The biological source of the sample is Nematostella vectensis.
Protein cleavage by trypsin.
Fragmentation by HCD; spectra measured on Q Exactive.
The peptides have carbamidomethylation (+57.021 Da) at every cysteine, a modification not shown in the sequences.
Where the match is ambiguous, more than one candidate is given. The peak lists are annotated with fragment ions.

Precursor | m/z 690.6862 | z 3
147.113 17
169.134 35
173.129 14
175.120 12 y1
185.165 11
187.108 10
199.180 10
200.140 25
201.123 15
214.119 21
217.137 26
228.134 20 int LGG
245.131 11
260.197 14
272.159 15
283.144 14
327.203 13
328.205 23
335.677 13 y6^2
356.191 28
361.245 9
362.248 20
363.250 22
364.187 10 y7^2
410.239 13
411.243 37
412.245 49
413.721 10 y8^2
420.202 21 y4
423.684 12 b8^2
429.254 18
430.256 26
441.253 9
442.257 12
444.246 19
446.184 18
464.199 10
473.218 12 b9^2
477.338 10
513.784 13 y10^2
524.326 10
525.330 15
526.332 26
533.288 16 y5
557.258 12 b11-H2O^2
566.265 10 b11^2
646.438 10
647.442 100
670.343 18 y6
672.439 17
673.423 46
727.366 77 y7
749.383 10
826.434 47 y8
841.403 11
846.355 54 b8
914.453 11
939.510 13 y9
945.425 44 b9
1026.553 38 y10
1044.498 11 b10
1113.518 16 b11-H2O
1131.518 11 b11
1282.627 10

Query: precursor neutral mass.
2069.037 Da, the result of (m/z minus 1.00728) times 3.

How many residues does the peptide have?
20 amino acid residues.

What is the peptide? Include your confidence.
- SRDEATGEVVSLVGHLGGMR: almost certain, 99%

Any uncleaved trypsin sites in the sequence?
1 in total, after R2.

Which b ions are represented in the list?
b8, b9, b10 and b11.